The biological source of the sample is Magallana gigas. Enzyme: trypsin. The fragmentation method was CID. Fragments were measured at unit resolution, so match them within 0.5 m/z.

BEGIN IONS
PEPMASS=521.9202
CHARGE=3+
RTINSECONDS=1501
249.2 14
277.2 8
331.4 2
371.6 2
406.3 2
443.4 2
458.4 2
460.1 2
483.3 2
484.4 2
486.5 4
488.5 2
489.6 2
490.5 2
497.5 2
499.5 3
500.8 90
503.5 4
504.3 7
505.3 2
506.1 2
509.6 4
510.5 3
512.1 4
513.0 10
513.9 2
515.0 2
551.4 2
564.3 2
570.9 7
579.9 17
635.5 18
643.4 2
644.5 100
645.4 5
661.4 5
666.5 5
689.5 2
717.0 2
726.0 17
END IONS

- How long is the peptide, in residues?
  14 residues.

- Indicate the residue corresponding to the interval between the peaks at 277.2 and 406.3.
  The match is glutamate (E): gap 129.1, residue mass 129.0.

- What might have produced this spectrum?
  LYEGTPNKPAAC[Carbamidomethyl]DK
P(correct): 99%

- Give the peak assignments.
  y10^2 at 551.4, y11^2 at 579.9, y12^2 at 644.5, y13^2 at 726.0, b2 at 277.2, b3 at 406.3, y12-H2O^2 at 635.5, a2 at 249.2, y9^2 or b9^2 at 500.8

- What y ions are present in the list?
  y10, y11, y12 and y13.

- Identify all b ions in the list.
  b2 and b3.

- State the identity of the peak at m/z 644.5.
  The peak at m/z 644.5 is the ion y12^2, which here means the last 12 residues (EGTPNKPAACDK), charge 2+.